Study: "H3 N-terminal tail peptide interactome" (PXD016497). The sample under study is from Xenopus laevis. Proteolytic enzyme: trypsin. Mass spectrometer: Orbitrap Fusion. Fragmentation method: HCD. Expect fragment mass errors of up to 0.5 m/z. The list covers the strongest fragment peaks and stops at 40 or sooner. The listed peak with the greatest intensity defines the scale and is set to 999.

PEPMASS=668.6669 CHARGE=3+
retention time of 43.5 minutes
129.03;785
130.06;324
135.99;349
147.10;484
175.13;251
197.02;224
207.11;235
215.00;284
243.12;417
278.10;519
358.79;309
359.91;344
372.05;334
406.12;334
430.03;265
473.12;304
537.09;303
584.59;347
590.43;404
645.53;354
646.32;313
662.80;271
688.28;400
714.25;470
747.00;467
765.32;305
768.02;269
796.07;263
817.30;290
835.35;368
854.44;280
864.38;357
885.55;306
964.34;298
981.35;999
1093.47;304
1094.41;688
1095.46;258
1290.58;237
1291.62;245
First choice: SFHTQLPVLSESERDMK
Chance of being right: 99%
PTMs: none
Precursor mass error: +0.3 ppm
Backbone bonds with an ion: 11 of 16
Observed mass: 2002.979 Da
Stretches of unproven order: S1-F2, Q5-L6, S10-E11, S12-R14
Explained peaks: y1-H2O at 129.03, y1 at 147.10, y3++ at 197.02, a2 at 207.11, y2 at 278.10, b3 at 372.05, b7++ at 406.12, b4 at 473.12, y11++ at 645.53, precursor-H2O+++ at 662.80, b6 at 714.25, y6 at 765.32, y14++ at 817.30, b15++ at 864.38, y15++ at 885.55, y8-NH3 at 964.34, y8 at 981.35, y9 at 1094.41, y9 iso1 at 1095.46, y11 at 1290.58